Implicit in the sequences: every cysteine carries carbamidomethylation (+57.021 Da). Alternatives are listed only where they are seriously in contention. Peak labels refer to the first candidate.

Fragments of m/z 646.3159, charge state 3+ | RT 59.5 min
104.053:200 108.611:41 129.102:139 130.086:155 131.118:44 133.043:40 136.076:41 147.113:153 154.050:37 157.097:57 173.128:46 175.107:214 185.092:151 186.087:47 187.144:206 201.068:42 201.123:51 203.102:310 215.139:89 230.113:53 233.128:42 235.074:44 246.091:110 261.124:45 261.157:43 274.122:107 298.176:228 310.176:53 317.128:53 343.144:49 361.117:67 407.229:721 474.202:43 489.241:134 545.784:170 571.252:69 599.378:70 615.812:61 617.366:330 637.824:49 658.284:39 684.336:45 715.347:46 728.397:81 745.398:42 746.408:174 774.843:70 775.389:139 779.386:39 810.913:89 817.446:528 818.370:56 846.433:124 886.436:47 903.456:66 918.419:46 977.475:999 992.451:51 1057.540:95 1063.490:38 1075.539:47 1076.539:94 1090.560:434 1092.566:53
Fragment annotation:
104.053: immonium M
129.102: y1-H2O
130.086: y1-NH3
147.113: y1
246.091: b2
261.157: y2
317.128: b3
571.252: b6-NH3
775.389: y13(2+)
779.386: y6
810.913: y14(2+)
846.433: y15(2+)
903.456: y16(2+)
1075.539: y9-NH3
1092.566: y9
Proposed peptides:
1. MNAASIEQGKQFLEENK [0.90]
Error: -5.2 ppm | Intensity explained: 18% | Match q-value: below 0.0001 | Neutral mass: 1935.926 Da
Likely interfering peptide: TTICAEPIPYK/2 at m/z 646.83, with b2 203.102, y2 310.176, y3 407.229, y5 617.366, y6 746.408, y7 817.446, b8 886.436, y8 977.475, y9 1090.560

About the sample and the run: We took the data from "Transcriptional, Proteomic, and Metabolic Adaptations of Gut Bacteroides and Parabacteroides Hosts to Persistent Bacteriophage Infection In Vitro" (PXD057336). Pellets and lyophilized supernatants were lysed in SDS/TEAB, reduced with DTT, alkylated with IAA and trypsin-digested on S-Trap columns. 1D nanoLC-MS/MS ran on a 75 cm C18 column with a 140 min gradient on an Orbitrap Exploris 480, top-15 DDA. For digestion, trypsin was used. Peptides were fragmented with HCD and the spectra were recorded on Orbitrap Exploris 480.